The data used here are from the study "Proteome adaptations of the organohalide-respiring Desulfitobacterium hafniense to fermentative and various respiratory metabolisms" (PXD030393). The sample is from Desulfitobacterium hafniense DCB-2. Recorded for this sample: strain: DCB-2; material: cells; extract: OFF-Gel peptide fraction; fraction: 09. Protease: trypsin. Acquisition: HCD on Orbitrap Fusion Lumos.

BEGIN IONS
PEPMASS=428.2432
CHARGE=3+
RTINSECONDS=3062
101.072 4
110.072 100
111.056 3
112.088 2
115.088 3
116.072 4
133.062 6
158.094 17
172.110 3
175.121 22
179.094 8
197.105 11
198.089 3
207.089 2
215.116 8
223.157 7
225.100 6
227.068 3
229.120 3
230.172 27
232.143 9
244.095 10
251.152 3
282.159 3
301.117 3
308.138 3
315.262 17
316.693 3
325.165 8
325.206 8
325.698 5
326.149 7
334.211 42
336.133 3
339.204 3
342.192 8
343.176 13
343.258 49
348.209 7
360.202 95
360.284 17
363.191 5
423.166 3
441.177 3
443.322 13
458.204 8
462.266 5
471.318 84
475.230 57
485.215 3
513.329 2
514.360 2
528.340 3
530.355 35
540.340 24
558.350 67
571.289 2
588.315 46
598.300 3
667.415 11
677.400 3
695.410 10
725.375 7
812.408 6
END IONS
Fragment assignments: 175.121 (y1), 232.143 (y2), 360.202 (y3), 475.230 (y4), 588.315 (y5), 725.375 (y6), 363.191 (y6^2+), 812.408 (y7), 343.258 (b1), 471.318 (b2), 558.350 (b3), 695.410 (b4), 348.209 (b4^2+), 462.266 (b6^2+), 158.094 (y1-NH3), 215.116 (y2-NH3), 342.192 (y3-H2O), 343.176 (y3-NH3), 458.204 (y4-NH3), 571.289 (y5-NH3), 540.340 (b3-H2O), 677.400 (b4-H2O), 339.204 (b4-H2O^2+), 315.262 (a1), 443.322 (a2), 530.355 (a3), 667.415 (a4), 197.105 (int SH-CO), 207.089 (int SH-H2O), 223.157 (int HI-CO), 225.100 (int SH), 229.120 (int ID), 244.095 (int DQ), 251.152 (int HI), 301.117 (int DQG), 101.072 (imm Q), 110.072 (imm H), 112.088 (imm R-NH3), 230.172 (intact tag)
Putative peptide: [+229.1629]-LQSHIDQGR
Match probability: 0.99
Modified residues: a TMT 6/10/11-plex tag on the N-terminus; Chemical formula: C51[13C]4H92N17[15N]O17; Precursor mass error: +6.6 ppm; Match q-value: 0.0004; Source protein: YicC family protein (Dhaf_3896, B8FSC4); Order not shown by the fragments: none